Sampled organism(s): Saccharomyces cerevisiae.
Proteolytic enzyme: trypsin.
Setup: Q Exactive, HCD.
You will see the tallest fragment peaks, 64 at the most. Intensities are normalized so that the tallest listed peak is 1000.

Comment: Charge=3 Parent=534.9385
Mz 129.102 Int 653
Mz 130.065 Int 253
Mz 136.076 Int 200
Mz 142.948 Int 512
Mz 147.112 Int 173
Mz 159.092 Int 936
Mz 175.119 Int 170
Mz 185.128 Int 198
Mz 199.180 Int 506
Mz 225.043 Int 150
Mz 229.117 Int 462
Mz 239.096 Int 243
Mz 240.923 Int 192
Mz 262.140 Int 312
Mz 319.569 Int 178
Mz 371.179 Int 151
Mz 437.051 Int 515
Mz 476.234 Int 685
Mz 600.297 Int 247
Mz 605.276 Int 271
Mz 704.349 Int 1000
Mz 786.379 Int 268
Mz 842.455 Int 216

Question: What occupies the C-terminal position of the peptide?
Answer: K (lysine).

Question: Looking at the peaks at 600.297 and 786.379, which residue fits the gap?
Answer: The match is tryptophan (W): gap 186.082, residue mass 186.079.

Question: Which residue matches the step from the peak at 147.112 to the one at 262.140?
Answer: The gap comes to 115.028. The residue that fits is aspartate (D), residue mass 115.027.

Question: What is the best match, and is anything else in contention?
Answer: KLDDQWLVEVDDK
ID confidence: 0.99

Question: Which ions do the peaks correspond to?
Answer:
ion	m/z
y1-H2O	129.10
y1	147.11
immonium W	159.09
internal LD	229.12
y2	262.14
y4	476.23
b5	600.30
y5	605.28
y6	704.35
b6	786.38

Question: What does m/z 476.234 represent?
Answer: m/z 476.234, ion y4, the last 4 residues (VDDK), charge 1+.

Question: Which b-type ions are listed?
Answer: b5 and b6.